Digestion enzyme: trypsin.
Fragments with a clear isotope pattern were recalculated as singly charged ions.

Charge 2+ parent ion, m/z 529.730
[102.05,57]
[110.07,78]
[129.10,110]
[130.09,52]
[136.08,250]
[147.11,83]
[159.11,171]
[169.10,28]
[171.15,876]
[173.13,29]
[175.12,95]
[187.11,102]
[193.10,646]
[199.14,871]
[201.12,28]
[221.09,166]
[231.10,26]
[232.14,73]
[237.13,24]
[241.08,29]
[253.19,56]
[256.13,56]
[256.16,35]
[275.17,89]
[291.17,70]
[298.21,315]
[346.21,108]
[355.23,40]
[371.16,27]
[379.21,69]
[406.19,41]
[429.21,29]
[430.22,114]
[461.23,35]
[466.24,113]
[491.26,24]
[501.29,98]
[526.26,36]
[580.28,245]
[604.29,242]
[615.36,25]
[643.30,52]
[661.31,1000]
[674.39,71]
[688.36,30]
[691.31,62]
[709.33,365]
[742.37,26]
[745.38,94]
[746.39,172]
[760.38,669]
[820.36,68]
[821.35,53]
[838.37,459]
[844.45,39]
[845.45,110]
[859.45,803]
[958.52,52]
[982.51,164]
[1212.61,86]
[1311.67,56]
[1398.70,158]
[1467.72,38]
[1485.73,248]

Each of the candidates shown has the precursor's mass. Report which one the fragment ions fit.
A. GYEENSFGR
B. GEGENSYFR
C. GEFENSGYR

Answer: A
Counting the matched b and y ions gives 8 for A, 1 for B and 1 for C.

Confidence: confident
Peaks accounted for: 102.05 -> immonium E; 136.08 -> immonium Y; 175.12 -> y1; 193.10 -> a2; 221.09 -> b2; 232.14 -> y2; 379.21 -> y3; 466.24 -> y4; 580.28 -> y5; 691.31 -> y6-18; 709.33 -> y6; 820.36 -> y7-18; 821.35 -> y7-17; 838.37 -> y7